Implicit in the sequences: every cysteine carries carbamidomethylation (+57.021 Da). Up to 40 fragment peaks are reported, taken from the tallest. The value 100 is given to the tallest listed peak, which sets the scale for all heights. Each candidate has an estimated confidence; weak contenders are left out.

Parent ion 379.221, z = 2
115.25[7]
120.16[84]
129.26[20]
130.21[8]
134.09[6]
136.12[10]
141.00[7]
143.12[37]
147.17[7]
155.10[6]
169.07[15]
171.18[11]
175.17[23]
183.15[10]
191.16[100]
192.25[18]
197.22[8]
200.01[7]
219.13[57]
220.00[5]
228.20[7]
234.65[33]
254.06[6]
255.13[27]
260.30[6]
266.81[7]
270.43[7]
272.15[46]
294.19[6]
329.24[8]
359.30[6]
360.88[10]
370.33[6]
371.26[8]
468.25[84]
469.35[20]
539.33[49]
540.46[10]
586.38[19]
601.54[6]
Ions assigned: 175.17 (y1 +R), 272.15 (y2 +P), 371.26 (y3 +V), 468.25 (y4 +P), 234.65 (y4++), 539.33 (y5 +A), 219.13 (b2 +AF), 255.13 (y2-NH3), 191.16 (a2), 359.30 (a4), 120.16 (F immonium), 469.35 (y4 isotope), 540.46 (y5 isotope)
Best hit: AFAPVPR
How sure: 99%
Molecular formula: C36H56N10O8 | Cleavages seen: 5 of 6 | Species: Methylorubrum extorquens | Observed mass: 756.427 Da

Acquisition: In terms of species, the sample is from Methylorubrum extorquens PA1. The digesting enzyme was trypsin. Instrument = Orbitrap Fusion; fragmentation = HCD. Fragments were measured at unit resolution, so match them within 0.5 m/z.